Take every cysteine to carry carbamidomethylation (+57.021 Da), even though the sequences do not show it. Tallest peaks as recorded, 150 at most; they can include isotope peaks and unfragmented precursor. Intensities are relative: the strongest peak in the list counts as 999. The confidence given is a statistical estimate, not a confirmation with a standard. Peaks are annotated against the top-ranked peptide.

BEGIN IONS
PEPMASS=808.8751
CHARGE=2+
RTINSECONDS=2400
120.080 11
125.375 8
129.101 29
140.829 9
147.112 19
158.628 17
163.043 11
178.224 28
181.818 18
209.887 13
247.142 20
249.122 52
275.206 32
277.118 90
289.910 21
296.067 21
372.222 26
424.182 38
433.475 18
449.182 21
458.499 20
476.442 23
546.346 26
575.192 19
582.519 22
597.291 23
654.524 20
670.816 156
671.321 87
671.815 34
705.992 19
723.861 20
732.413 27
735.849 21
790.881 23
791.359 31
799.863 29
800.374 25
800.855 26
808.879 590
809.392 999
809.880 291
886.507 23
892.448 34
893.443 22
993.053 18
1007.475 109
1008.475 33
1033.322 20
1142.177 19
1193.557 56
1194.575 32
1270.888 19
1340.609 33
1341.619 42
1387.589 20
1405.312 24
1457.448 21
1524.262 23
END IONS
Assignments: 147.112 (y1), 275.206 (y2), 732.413 (y7), 892.448 (y8), 1007.475 (y9), 1193.557 (y10), 597.291 (y10^2), 1340.609 (y11), 670.816 (y11^2), 277.118 (b2), 424.182 (b3), 129.101 (y1-H2O), 249.122 (a2), 799.863 (prec-H2O^2), 449.182 (FWD internal), 120.080 (immonium F), 671.321 (y11^2 iso1), 1008.475 (y9 iso1), 1341.619 (y11 iso1)
First choice: FEFWDCGESALKK
Confidence: almost certain
Alternatives: nothing close
Modifications: only the fixed ones; Molecular formula: C74H105N17O22S; Theoretical neutral mass: 1615.7341 Da; Intensity explained: 26%; Bonds covered: 7 of 12; Measured neutral mass: 1615.736 Da

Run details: Note that fragmentation was by HCD. Source: synthetic peptides.